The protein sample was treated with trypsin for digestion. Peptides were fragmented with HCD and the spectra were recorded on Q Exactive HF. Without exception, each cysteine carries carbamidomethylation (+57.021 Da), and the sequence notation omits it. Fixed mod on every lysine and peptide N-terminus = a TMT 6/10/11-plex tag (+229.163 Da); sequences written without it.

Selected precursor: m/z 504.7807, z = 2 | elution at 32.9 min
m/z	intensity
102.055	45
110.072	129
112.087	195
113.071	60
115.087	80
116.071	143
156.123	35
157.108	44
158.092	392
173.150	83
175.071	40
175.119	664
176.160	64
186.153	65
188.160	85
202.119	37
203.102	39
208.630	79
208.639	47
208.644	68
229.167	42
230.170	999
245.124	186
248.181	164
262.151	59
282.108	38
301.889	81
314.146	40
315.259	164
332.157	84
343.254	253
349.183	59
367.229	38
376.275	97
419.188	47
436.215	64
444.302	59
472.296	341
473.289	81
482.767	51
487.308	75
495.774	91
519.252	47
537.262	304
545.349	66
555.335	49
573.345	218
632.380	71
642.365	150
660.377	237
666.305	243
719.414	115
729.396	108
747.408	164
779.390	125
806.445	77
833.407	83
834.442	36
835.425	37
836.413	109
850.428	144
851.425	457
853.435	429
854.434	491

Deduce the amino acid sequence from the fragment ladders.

Precursor m/z 504.7807, charge 2+, neutral mass 1007.547 Da.

y ladder, starting at 19.018 for water plus a proton, read from the C-terminus:
y1 175.119: +156.101 = R
y2 262.151: +87.032 = S
y3 349.183: +87.032 = S
y4 436.215: +87.032 = S
y5 537.262: +101.047 = T
y6 666.305: +129.043 = E
Taking the last y ion from MH+ leaves 342.25 = L/I with the terminal +229.16

b-ion ladder, read starting at the N-terminus, from a single proton (1.007):
b1 343.254: +342.247 = L/I with the terminal +229.16
b2 472.296: +129.042 = E
b3 573.345: +101.049 = T
b4 660.377: +87.032 = S
b5 747.408: +87.031 = S
b6 834.442: +87.034 = S
Remaining mass between the last b ion and MH+ - H2O: 156.10 = R

Match = IETSSSR, mass (calc.) = 1007.545 Da. The ladders do not distinguish L from I.

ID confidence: 99%
Assigned peaks: 102.055 (imm. E); 112.087 (imm. R-NH3); 157.108 (y1-H2O); 158.092 (y1-NH3); 175.071 (internal SS); 175.119 (y1); 230.170 (intact tag); 245.124 (y2-NH3); 262.151 (y2); 315.259 (a1); 332.157 (y3-NH3); 343.254 (b1); 349.183 (y3); 419.188 (y4-NH3); 436.215 (y4); 444.302 (a2); 472.296 (b2); 495.774 (p-H2O++); 519.252 (y5-H2O); 537.262 (y5); 545.349 (a3); 555.335 (b3-H2O); 573.345 (b3); 632.380 (a4); 642.365 (b4-H2O); 660.377 (b4); 666.305 (y6); 719.414 (a5); 729.396 (b5-H2O); 747.408 (b5); 806.445 (a6); 834.442 (b6)